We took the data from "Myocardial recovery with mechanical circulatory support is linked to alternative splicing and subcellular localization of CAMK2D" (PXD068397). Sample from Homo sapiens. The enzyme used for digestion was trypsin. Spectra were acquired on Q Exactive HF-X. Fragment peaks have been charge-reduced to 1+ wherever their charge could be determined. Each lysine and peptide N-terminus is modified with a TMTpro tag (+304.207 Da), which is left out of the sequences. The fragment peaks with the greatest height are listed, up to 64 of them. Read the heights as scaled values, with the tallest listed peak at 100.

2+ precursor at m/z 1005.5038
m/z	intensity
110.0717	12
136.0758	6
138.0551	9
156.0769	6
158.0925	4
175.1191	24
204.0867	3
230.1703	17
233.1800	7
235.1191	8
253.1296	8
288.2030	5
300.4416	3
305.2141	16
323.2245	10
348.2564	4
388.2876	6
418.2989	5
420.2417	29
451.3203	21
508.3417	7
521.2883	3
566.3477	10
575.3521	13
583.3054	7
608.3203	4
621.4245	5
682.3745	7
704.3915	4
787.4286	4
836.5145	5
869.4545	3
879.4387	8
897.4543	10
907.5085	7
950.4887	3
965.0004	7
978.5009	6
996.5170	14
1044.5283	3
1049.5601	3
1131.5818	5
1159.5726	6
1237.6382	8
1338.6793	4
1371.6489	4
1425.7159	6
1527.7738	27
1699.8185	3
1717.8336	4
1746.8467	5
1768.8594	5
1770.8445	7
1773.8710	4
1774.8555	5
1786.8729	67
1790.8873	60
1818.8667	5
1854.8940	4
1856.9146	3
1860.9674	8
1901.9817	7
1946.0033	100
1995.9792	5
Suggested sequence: DTSTSTVYM(+15.99)ELSSLR (confidence 99%)
Mods: oxidation on M9 | Formula: C78[13C]7H141N19[15N]2O32S | Calculated monoisotopic mass: 2008.9948 Da | Bond coverage: 10 of 14 | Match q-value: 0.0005 | Protein's organism: Homo sapiens | Order not shown by the fragments: T4-T6, L11-S13
Ion assignments:
* 175.12 = y1
* 288.20 = y2
* 575.35 = y5
* 704.39 = y6
* 420.24 = b1
* 521.29 = b2
* 608.32 = b3
* 897.45 = b6
* 996.52 = b7
* 1159.57 = b8
* 158.09 = y1-NH3
* 787.43 = y7-CH4SO
* 950.49 = y8-CH4SO
* 1049.56 = y9-CH4SO
* 1237.64 = y11-CH4SO
* 1425.72 = y13-CH4SO
* 879.44 = b6-H2O
* 978.50 = b7-H2O
* 869.45 = a6
* 1131.58 = a8
* 136.08 = Y immonium
* 305.21 = tag ion